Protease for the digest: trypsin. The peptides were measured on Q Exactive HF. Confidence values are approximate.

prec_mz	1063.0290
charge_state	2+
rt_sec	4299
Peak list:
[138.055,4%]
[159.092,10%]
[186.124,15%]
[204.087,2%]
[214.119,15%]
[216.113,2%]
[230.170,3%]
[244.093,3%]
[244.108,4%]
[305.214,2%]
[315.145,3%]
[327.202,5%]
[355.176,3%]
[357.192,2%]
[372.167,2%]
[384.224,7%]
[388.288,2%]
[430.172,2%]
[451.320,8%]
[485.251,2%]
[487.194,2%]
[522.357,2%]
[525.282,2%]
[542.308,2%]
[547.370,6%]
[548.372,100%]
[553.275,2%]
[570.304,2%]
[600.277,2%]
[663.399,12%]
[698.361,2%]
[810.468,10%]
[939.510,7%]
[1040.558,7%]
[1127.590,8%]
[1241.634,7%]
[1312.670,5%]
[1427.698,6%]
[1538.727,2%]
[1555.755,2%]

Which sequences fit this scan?
NVLGWQDANSTEFDPK[TMTpro] (99%)

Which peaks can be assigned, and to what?
451.320 (y1 +K[TMTpro]), 548.372 (y2 +P), 663.399 (y3 +D), 810.468 (y4 +F), 939.510 (y5 +E), 1040.558 (y6 +T), 1127.590 (y7 +S), 1241.634 (y8 +N), 1312.670 (y9 +A), 1427.698 (y10 +D), 1555.755 (y11 +Q), 214.119 (b2 +NV), 327.202 (b3 +L), 384.224 (b4 +G), 570.304 (b5 +W), 698.361 (b6 +Q), 1538.727 (y11-NH3), 553.275 (b5-NH3), 186.124 (a2), 542.308 (a5), 216.113 (int GW-CO), 244.093 (int QD), 244.108 (int GW), 315.145 (int WQ), 357.192 (int LGW), 372.167 (int GWQ), 430.172 (int WQD), 485.251 (int LGWQ), 487.194 (int GWQD), 159.092 (immonium W), 305.214 (cleaved tag)